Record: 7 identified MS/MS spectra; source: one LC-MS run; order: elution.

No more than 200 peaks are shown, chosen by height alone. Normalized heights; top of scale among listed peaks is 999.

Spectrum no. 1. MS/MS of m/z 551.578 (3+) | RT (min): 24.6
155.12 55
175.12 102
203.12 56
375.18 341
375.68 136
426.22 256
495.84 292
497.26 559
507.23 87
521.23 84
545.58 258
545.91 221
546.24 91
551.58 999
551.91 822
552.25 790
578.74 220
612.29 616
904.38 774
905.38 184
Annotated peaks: 175.12: y1, 426.22: y3, 497.26: y4, 612.29: y5, 375.18: y6²⁺, 904.38: b8, 521.23: b9²⁺, 578.74: b10²⁺, 203.12: a2, 545.58: parent-H2O³⁺, 551.58: parent³⁺, 375.68: y6²⁺ 13C, 545.91: parent-H2O³⁺ 13C, 551.91: parent³⁺ 13C, 552.25: parent³⁺ 13C2, 905.38: b8 13C
Candidates: {"VMRDEASDHDAHNR": "probable"}

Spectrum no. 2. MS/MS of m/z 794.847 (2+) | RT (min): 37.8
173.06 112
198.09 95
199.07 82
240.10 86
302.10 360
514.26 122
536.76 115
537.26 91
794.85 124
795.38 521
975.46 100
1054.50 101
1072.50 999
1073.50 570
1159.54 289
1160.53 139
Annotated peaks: 514.26: y4, 975.46: y9, 1072.50: y10, 536.76: y10²⁺, 1159.54: y11, 173.06: b2, 302.10: b3, 1054.50: y10-H2O, 794.85: parent²⁺, 537.26: y10²⁺ 13C, 1073.50: y10 13C
Candidates: {"DGEQSPGATMTHTEK": "probable"}

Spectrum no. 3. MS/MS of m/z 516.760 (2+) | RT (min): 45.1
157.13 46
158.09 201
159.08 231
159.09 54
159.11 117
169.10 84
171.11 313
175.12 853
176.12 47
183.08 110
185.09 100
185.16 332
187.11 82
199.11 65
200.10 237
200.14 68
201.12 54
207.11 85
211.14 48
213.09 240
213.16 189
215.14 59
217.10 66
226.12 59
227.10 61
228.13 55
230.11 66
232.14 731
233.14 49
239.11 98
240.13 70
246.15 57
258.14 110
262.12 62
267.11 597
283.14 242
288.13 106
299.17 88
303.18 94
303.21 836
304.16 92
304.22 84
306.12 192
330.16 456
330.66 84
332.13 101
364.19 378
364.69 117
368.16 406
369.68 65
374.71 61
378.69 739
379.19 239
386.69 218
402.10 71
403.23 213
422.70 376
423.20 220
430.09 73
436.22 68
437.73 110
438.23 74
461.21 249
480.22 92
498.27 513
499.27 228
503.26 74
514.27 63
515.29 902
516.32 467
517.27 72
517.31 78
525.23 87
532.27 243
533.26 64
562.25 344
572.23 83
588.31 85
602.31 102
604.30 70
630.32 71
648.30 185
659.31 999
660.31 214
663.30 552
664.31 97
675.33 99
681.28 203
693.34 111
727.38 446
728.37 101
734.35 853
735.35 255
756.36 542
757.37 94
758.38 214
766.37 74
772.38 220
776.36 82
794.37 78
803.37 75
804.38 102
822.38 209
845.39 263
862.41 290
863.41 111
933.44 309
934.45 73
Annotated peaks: 175.12: y1, 304.16: y2, 403.23: y3, 532.27: y4, 663.30: y5, 734.35: y6, 862.41: y7, 933.44: y8, 171.11: b2, 299.17: b3, 158.09: y1-NH3, 845.39: y7-NH3, 422.70: y7-H2O²⁺, 176.12: y1 13C, 423.20: y7-H2O²⁺ 13C, 664.31: y5 13C, 735.35: y6 13C, 863.41: y7 13C, 934.45: y8 13C
Candidates: {"VAQAMEVER": "secure"}
Probably co-isolated: HETPESLPPTGGDGR [z=3] - 232.14: y2, 267.11: b2, 368.16: b3, 461.21: y5, 562.25: y6, 659.31: y7, 681.28: b6, 756.36: y8, 794.37: b7

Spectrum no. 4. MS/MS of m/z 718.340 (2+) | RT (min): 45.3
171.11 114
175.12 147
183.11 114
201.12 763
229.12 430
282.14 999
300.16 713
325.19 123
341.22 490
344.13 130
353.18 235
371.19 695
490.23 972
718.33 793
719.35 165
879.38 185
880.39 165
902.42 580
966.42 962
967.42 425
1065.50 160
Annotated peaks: 879.38: y9, 966.42: y10, 1065.50: y11, 229.12: b2, 300.16: b3, 371.19: b4, 490.23: y5-NH3, 902.42: y10-CH4SO, 282.14: b3-H2O, 353.18: b4-H2O, 201.12: a2, 171.11: internal VA, 341.22: internal VAAV, 880.39: y9 13C
Candidates: {"EVAAVSGADEM(ox)AAAK": "probable"}

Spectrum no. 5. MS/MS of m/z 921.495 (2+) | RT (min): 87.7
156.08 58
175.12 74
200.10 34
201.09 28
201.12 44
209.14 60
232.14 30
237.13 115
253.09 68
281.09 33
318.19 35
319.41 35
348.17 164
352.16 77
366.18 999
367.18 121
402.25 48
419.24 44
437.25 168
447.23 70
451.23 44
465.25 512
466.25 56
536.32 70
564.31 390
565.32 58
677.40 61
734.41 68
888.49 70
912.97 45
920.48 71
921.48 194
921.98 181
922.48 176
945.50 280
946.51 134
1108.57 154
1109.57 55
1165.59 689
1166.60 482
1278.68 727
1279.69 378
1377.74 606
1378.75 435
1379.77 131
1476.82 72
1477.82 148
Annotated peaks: 175.12: y1, 232.14: y2, 402.25: y4, 888.49: y10, 945.50: y11, 1108.57: y12, 1165.59: y13, 1278.68: y14, 1377.74: y15, 1476.82: y16, 366.18: b3, 465.25: b4, 564.31: b5, 677.40: b6, 734.41: b7, 348.17: b3-H2O, 447.23: b4-H2O, 201.12: a2, 437.25: a4, 536.32: a5, 209.14: internal HV-CO, 237.13: internal HV, 253.09: internal DH, 352.16: internal DHV, 451.23: internal DHVV, 367.18: b3 13C, 466.25: b4 13C, 1109.57: y12 13C, 1166.60: y13 13C, 1279.69: y14 13C, 1378.75: y15 13C
Candidates: {"LDHVVLGYGTGGTVAGLGR": "secure"}

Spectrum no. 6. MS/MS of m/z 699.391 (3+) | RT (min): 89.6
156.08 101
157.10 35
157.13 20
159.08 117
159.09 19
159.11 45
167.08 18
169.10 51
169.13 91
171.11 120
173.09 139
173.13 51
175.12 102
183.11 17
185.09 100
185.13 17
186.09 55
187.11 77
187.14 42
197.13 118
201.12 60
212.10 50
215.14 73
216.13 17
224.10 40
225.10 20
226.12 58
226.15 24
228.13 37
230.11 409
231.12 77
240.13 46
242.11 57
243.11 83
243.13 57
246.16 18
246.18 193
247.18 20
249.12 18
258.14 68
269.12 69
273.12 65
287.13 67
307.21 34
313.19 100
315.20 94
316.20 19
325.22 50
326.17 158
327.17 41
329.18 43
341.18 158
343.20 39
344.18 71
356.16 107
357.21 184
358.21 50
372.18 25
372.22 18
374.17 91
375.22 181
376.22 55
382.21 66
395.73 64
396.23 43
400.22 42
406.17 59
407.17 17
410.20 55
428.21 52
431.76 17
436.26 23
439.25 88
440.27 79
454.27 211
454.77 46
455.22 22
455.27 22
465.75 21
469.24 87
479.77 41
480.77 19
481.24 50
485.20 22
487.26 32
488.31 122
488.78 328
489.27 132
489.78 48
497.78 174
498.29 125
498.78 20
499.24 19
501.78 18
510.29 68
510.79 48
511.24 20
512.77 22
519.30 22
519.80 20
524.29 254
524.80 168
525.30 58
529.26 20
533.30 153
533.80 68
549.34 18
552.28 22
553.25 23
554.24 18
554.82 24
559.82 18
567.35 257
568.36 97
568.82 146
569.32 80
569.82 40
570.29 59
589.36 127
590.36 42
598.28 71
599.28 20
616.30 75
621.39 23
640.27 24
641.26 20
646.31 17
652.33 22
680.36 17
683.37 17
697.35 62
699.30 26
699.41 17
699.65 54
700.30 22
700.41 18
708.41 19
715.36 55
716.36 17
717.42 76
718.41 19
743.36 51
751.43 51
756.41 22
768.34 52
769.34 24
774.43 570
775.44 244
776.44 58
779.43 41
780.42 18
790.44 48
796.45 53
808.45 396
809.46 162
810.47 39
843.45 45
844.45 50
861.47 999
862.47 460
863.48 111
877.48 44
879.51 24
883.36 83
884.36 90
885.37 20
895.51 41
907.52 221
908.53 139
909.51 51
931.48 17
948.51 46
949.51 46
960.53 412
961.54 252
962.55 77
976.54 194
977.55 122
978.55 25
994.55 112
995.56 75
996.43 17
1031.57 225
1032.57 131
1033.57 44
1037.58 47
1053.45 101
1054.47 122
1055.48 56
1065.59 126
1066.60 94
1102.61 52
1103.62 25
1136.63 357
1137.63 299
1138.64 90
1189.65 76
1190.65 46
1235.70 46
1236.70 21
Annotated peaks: 246.18: y2, 375.22: y3, 488.31: y4, 589.36: y5, 717.42: y6, 774.43: y7, 861.47: y8, 960.53: y9, 480.77: y9²⁺, 1031.57: y10, 1102.61: y11, 226.15: b2, 325.22: b3, 454.27: b4, 567.35: b5, 751.43: b7, 808.45: b8, 907.52: b9, 994.55: b10, 497.78: b10²⁺, 1065.59: b11, 533.30: b11²⁺, 1136.63: b12, 568.82: b12²⁺, 1235.70: b13, 357.21: y3-H2O, 843.45: y8-H2O, 844.45: y8-NH3, 307.21: b3-H2O, 436.26: b4-H2O, 549.34: b5-H2O, 790.44: b8-H2O, 395.73: b8-H2O²⁺, 976.54: b10-H2O, 488.78: b10-H2O²⁺, 524.29: b11-H2O²⁺, 559.82: b12-H2O²⁺, 157.10: internal GV, 159.08: internal SA, 159.11: internal VS-CO, 167.08: internal PS-H2O, 169.10: internal VS-H2O, 169.13: internal PV-CO, 171.11: internal AV, 185.09: internal PS, 186.09: internal GQ, 187.11: internal VS, 187.14: internal TI-CO, 197.13: internal PV, 212.10: internal QT-H2O, 215.14: internal TI, 224.10: internal PSG-H2O, 230.11: internal QT, 240.13: internal VSA-H2O, 242.11: internal PSG, 243.13: internal EL, 258.14: internal VSA, 269.12: internal GQT-H2O, 273.12: internal SGQ, 287.13: internal GQT, 326.17: internal PVE, 329.18: internal VSAA, 341.18: internal PSGV, 343.20: internal QTI, 344.18: internal TIE, 374.17: internal SGQT, 400.22: internal GQTI, 428.21: internal PSGVS, 439.25: internal PVEL, 231.12: internal QT 13C, 247.18: y2 13C, 327.17: internal PVE 13C, 358.21: y3-H2O 13C, 376.22: y3 13C, 396.23: b8-H2O²⁺ 13C, 455.27: b4 13C, 489.27: b10-H2O²⁺ 13C, 489.78: b10-H2O²⁺ 13C2, 498.29: b10²⁺ 13C, 498.78: b10²⁺ 13C2, 524.80: b11-H2O²⁺ 13C, 525.30: b11-H2O²⁺ 13C2, 533.80: b11²⁺ 13C, 568.36: b5 13C, 569.32: b12²⁺ 13C, 569.82: b12²⁺ 13C2, 590.36: y5 13C, 718.41: y6 13C, 775.44: y7 13C, 776.44: y7 13C2, 809.46: b8 13C, 810.47: b8 13C2, 862.47: y8 13C, 863.48: y8 13C2, 908.53: b9 13C, 961.54: y9 13C, 962.55: y9 13C2, 977.55: b10-H2O 13C, 978.55: b10-H2O 13C2, 995.56: b10 13C, 1032.57: y10 13C, 1033.57: y10 13C2, 1066.60: b11 13C, 1103.62: y11 13C, 1137.63: b12 13C, 1138.64: b12 13C2, 1236.70: b13 13C
Candidates: {"KPVELPSGVSAAVSGQTIEVK": "secure"}

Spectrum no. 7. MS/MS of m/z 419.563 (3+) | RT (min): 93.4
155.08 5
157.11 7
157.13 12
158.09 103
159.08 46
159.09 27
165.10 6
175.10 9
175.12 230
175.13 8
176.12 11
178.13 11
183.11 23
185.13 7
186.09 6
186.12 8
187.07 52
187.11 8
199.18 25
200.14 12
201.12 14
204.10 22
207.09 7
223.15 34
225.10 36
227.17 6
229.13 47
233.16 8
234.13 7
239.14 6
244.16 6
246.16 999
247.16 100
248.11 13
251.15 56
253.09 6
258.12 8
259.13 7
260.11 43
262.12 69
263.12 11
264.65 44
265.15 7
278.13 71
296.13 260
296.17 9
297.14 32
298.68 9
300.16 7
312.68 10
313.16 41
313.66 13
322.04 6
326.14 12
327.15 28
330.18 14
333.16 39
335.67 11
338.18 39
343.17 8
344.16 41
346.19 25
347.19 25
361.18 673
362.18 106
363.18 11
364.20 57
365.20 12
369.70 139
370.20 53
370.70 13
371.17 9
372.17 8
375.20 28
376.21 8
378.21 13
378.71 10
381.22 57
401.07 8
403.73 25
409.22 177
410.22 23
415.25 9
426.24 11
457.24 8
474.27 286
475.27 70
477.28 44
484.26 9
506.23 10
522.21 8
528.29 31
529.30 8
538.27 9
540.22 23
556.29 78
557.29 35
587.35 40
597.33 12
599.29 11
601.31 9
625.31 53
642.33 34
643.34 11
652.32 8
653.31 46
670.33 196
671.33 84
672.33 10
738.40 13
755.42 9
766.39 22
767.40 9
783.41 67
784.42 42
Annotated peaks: 175.12: y1, 246.16: y2, 361.18: y3, 474.27: y4, 587.35: y5, 159.08: b2, 296.13: b3, 409.22: b4, 556.29: b5, 670.33: b6, 335.67: b6²⁺, 783.41: b7, 157.11: y1-H2O, 158.09: y1-NH3, 229.13: y2-NH3, 343.17: y3-H2O, 344.16: y3-NH3, 457.24: y4-NH3, 278.13: b3-H2O, 652.32: b6-H2O, 653.31: b6-NH3, 327.15: b6-NH3²⁺, 766.39: b7-NH3, 381.22: a4, 528.29: a5, 642.33: a6, 755.42: a7, 187.07: internal DA, 199.18: internal LL-CO, 207.09: internal SH-H2O, 223.15: internal HI-CO, 225.10: internal SH, 227.17: internal LL, 251.15: internal HI, 262.12: internal FN, 338.18: internal SHI, 375.20: internal IFN, 176.12: y1 13C, 247.16: y2 13C, 263.12: internal FN 13C, 297.14: b3 13C, 362.18: y3 13C, 363.18: y3 13C2, 410.22: b4 13C, 475.27: y4 13C, 529.30: a5 13C, 557.29: b5 13C, 643.34: a6 13C, 671.33: b6 13C, 672.33: b6 13C2, 767.40: b7-NH3 13C, 784.42: b7 13C
Candidates: {"ASHIFNLLDAR": "secure"}

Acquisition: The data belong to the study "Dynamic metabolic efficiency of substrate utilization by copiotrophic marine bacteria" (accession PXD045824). Species listed for the study: Alteromonas macleodii and Ruegeria pomeroyi DSS-3. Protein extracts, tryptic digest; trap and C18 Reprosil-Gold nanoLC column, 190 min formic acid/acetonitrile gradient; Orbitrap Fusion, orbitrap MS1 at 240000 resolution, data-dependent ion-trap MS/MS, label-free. The sample: strain: DSS-3; material: cells; medium: acetate. Protease used: trypsin. Data were collected on Orbitrap Fusion.